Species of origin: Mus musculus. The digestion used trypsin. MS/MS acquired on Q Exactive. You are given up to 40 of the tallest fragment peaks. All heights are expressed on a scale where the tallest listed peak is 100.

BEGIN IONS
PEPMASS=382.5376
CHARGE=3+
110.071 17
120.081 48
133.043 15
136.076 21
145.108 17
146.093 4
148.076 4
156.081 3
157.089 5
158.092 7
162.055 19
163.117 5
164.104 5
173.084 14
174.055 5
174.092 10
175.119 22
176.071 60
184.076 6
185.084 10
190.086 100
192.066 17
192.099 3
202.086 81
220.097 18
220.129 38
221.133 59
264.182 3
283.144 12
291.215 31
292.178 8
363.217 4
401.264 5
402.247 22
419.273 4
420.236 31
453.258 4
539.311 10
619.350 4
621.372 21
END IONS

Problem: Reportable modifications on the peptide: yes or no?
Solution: Yes. Mods: an iTRAQ 4-plex tag on the N-terminus, carbamidomethylation on C5 and an iTRAQ 4-plex tag on K7.

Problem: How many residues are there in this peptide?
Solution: Residues: 7.

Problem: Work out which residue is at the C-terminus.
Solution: Lysine (K).

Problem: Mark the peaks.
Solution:
291.215 y1
419.273 y2
292.178 b1
363.217 b2
420.236 b3
401.264 y2-H2O
402.247 y2-NH3
264.182 a1
120.081 imm(F)
133.043 imm(C(cam))
145.108 whole tag

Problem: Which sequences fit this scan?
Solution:
#1 (itraq4)-FAGFC(cam)QK(itraq4) [95%]

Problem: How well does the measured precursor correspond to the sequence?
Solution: Error in ppm: -2.9 (calculated m/z 382.5387).